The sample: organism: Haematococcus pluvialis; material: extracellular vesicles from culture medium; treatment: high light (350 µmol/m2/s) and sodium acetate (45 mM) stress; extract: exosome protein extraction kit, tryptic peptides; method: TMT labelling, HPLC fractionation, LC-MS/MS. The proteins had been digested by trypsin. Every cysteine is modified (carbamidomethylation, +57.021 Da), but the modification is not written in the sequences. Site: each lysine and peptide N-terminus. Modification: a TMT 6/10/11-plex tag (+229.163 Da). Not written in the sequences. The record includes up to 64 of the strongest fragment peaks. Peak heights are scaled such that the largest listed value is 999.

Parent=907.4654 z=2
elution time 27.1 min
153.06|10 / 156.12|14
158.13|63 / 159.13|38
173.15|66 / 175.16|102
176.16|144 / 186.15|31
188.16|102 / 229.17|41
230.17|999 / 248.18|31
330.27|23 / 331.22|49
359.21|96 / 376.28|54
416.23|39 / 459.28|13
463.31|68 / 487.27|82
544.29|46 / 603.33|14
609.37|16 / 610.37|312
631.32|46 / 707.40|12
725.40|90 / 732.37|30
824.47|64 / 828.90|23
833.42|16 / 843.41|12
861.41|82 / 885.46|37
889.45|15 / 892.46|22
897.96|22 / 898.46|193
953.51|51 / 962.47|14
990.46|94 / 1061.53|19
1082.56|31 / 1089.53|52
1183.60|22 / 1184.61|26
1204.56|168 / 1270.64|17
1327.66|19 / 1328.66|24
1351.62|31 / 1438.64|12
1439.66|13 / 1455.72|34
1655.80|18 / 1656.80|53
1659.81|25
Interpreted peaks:
376.28	y1 +K
463.31	y2 +S
610.37	y3 +F
725.40	y4 +D
824.47	y5 +V
953.51	y6 +E
1082.56	y7 +E
1183.60	y8 +T
1270.64	y9 +S
1327.66	y10 +G
1455.72	y12 +GA
359.21	b1 +E
416.23	b2 +G
487.27	b3 +A
544.29	b4 +G
631.32	b5 +S
732.37	b6 +T
861.41	b7 +E
990.46	b8 +E
1089.53	b9 +V
1204.56	b10 +D
1351.62	b11 +F
1438.64	b12 +S
707.40	y4-H2O
843.41	b7-H2O
331.22	a1
459.28	a3
603.33	a5
833.42	a7
962.47	a8
1061.53	a9
898.46	prec-H2O^2+
230.17	intact tag
1184.61	y8 isotope
1328.66	y10 isotope
Plausible peptides: {"EGAGSTEEVDFSK": 0.99}
Modifications: only the fixed ones; Calculated monoisotopic mass: 1812.9147 Da; Error: +0.8 ppm; Matched intensity: 76%; Bond coverage: 12 of 12; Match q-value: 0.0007